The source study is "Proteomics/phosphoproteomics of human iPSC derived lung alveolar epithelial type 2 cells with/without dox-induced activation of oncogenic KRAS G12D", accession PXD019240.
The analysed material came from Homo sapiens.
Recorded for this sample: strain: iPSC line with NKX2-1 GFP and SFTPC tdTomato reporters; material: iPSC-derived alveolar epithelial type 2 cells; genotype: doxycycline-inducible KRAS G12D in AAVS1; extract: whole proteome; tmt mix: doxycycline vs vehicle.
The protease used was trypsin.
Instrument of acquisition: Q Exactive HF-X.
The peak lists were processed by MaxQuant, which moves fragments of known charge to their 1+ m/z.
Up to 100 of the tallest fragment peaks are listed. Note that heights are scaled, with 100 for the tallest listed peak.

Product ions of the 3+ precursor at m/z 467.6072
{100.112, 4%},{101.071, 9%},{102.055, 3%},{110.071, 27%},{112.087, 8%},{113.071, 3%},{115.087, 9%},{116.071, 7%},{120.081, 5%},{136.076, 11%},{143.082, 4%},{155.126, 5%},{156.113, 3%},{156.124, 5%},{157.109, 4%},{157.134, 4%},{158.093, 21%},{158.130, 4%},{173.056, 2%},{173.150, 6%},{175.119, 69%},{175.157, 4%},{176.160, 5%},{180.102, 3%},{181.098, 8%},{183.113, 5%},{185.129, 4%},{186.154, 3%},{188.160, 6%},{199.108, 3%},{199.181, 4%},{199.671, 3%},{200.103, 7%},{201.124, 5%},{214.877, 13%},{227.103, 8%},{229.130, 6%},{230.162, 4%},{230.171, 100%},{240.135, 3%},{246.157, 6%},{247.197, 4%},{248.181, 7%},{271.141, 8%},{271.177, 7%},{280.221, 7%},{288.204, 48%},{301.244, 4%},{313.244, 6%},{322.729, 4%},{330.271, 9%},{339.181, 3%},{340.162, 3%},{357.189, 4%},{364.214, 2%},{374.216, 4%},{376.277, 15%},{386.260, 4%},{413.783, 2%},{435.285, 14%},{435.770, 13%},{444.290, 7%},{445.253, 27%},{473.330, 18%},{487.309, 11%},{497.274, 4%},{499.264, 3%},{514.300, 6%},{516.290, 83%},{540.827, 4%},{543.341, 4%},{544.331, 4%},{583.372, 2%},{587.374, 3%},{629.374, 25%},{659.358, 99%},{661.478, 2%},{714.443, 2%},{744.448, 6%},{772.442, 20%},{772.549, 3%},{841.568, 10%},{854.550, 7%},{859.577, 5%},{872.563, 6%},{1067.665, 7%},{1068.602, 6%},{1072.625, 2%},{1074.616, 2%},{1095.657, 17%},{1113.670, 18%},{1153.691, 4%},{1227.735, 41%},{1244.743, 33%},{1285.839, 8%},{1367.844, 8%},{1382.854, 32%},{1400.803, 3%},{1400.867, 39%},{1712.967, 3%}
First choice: K[TMT6plex]EGDLIAAQAR - very likely or [TMT6plex]-KEGDLIAAQAR - long shot
The doubt is over which residue is modified.
Elemental formula: C57[13C]4H106N17[15N]O19; Monoisotopic mass: 1399.7986 Da; Backbone bonds with an ion: 9 of 10; From protein: Prelamin-A/C (LMNA, P02545); Residues whose order the peaks leave open: K1-E2
Fragment ions, taking the likeliest candidate:
101.071 → immonium Q
102.055 → immonium E
112.087 → immonium R-NH3
157.109 → y1-H2O
158.093 → y1-NH3
175.119 → y1
229.130 → y2-NH3
230.171 → whole tag
246.157 → y2
271.141 → int AAQ
330.271 → a1
357.189 → y3-NH3
374.216 → y3
445.253 → y4
487.309 → b2
499.264 → y5-NH3
514.300 → b8++
516.290 → y5
544.331 → b3
629.374 → y6
659.358 → b4
744.448 → a5
772.442 → b5
1400.803 → parent